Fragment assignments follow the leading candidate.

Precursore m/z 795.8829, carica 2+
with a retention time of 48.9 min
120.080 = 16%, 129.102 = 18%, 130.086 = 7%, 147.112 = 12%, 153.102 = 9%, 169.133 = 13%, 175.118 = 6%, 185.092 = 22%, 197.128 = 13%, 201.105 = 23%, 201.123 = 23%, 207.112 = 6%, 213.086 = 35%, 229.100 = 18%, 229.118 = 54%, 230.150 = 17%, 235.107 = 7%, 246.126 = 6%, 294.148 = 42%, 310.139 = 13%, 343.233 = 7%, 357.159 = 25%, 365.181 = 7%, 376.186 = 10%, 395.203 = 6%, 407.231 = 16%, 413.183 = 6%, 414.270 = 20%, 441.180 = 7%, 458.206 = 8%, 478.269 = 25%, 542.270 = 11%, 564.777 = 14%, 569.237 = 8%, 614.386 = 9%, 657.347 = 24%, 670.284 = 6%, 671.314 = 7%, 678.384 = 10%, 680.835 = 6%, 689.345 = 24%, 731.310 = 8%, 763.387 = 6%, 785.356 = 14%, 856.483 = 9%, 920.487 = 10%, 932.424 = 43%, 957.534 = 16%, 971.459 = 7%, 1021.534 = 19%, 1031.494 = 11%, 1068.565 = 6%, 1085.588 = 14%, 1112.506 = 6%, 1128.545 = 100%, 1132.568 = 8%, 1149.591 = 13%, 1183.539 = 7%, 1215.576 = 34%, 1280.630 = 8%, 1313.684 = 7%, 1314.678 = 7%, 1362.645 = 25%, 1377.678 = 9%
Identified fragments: y9 (1128.545), b2 (229.118), y7 (932.424), y10 (1215.576), y11 (1362.645), a2 (201.123), immonium F (120.080), y9^2 (564.777), y6 (785.356), y4 (542.270), y8 (1031.494), b3 (376.186), y7-NH3^2 (458.206), y5 (671.314), y3 (395.203), y1 (175.118)
Peptide: VEFSPVFNEFGYR
ID confidence: very high
Next best: -
Calculated mass: 1589.7514 Da | Precursor mass error: -0.1 ppm | Bond coverage: 10 of 12 | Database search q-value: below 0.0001 | Observed mass: 1589.751 Da

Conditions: Sample organism: Prevotella intermedia ATCC 25611 = DSM 20706. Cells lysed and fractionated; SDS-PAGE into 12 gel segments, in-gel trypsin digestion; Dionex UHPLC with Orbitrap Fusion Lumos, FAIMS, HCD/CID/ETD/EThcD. Protease for the digest: trypsin. What were the spectra measured on? Orbitrap Fusion Lumos.